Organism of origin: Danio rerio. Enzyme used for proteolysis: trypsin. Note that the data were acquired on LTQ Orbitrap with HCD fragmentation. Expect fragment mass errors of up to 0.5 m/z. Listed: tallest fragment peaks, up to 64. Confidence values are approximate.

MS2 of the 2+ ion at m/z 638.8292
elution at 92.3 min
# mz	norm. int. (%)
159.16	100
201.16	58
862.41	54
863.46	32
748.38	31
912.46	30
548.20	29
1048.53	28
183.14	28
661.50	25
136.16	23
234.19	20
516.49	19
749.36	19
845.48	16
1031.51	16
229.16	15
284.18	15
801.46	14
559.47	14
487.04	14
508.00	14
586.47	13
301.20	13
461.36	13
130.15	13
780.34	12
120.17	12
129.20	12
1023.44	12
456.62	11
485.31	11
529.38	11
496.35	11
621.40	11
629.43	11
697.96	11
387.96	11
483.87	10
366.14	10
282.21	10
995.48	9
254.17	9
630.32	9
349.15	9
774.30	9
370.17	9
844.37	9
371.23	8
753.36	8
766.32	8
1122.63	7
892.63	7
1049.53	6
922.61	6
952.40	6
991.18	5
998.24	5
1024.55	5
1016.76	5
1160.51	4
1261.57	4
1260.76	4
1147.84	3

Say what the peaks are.
234.19,y(2)
461.36,y(4)
548.20,y(5)
661.50,y(6)
748.38,y(7)
862.41,y(8)
1048.53,y(9)
229.16,b(2)
529.38,b(4)
129.20,y(1)-H2O
130.15,y(1)-NH3
844.37,y(8)-H2O
845.48,y(8)-NH3
1031.51,y(9)-NH3
201.16,a(2)
159.16,imm(W)
749.36,y(7)+i
863.46,y(8)+i
1049.53,y(9)+i

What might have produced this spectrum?
DLWNSLSQVSK
Reliability: 99%

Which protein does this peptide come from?
Leucyl-cystinyl aminopeptidase (lnpep, A0A2R8QBK0), residues 591 to 601.

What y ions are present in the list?
y2, y4, y5, y6, y7, y8 and y9.